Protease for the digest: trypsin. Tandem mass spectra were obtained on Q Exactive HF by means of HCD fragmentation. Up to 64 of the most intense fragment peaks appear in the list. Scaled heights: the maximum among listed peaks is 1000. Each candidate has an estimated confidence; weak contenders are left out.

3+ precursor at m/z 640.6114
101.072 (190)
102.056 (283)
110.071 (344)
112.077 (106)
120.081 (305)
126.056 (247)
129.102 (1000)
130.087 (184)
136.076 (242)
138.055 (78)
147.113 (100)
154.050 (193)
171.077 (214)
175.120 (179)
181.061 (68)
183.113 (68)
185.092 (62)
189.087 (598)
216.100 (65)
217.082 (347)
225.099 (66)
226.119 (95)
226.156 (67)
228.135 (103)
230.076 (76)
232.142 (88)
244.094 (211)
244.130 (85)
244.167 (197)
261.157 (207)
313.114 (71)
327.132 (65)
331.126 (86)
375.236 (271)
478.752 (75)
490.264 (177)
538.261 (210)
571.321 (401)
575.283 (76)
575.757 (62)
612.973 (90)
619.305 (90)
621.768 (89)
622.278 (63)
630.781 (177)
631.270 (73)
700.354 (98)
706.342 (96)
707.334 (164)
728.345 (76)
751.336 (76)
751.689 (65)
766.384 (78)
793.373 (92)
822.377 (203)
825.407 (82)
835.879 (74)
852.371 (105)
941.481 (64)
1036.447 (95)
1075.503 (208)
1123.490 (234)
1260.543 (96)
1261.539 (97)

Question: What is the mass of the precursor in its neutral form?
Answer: The neutral mass is 1918.812 Da, from (m/z − 1.00728) × 3.

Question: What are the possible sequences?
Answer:
#1 SENDTLHSNESSEDLSR (0.99)

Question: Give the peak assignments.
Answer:
189.087  a2
217.082  b2
110.071  Imm-H
102.056  Imm-E
375.236  y3
1123.490  y10
175.120  y1
490.264  y4
630.781  y11(2+)
852.371  y15(2+)
1261.539  y11 13C
706.342  y6
1260.543  y11
1036.447  y9
793.373  y7
619.305  y5
621.768  y11-H2O(2+)
331.126  b3
313.114  b3-H2O

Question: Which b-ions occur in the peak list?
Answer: b2 and b3.

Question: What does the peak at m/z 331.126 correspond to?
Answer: Ion b3 is the peak at m/z 331.126: the first 3 residues (SEN), charge 1+.

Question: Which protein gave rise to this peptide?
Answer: Protein cup (cup, Q9VMA3), residues 513 to 529.